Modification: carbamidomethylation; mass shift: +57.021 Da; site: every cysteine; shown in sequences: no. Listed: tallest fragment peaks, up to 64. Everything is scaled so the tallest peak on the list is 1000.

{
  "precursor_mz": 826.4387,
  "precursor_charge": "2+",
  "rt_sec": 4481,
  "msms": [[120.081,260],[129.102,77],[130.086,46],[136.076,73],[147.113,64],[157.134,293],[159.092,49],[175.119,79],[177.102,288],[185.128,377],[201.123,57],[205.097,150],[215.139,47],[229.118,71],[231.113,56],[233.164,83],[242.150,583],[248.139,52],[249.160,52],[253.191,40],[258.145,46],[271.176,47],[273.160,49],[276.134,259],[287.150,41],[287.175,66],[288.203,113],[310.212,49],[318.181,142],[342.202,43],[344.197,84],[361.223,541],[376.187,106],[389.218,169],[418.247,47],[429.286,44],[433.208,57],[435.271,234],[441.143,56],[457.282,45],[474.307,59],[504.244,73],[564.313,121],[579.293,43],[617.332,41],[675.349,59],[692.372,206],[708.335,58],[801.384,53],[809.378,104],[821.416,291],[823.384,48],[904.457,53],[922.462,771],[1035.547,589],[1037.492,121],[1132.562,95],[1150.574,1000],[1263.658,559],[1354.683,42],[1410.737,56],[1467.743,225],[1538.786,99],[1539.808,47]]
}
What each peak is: 288.203 -> y_2 +RI, 435.271 -> y_3 +F, 564.313 -> y_4 +E, 692.372 -> y_5 +Q, 821.416 -> y_6 +E, 922.462 -> y_7 +T, 1035.547 -> y_8 +L, 1150.574 -> y_9 +D, 1263.658 -> y_10 +L, 1410.737 -> y_11 +F, 1467.743 -> y_12 +G, 1538.786 -> y_13 +A, 185.128 -> b_2 +LA, 242.150 -> b_3 +G, 389.218 -> b_4 +F, 617.332 -> b_6 +LD, 271.176 -> y_2-17, 418.247 -> y_3-17, 675.349 -> y_5-17, 904.457 -> y_7-18, 1132.562 -> y_9-18, 157.134 -> a_2, 361.223 -> a_4, 177.102 -> int GF-28, 201.123 -> int LD-28, 205.097 -> int GF, 215.139 -> int LT, 229.118 -> int LD, 276.134 -> int AGF, 318.181 -> int GFL, 342.202 -> int LDL, 376.187 -> int FLD, 433.208 -> int GFLD, 120.081 -> imm F
Best hit: LAGFLDLTEQEFRI (99%)
Formula: C76H118N18O23
Cleavages seen: 12 of 13
Protein match: Eukaryotic translation initiation factor 3 subunit L (EIF3L, Q9Y262)
Order not fixed by the main ion series: R13-I14

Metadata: Source organism: Homo sapiens. Sample details: clinical group: histologically normal; time: adult; material: monocytes; extract: basic reversed-phase peptide fractionation; method: basic reversed-phase fractionation, LTQ Orbitrap Elite; fraction: 03. How were the ions fragmented? By HCD.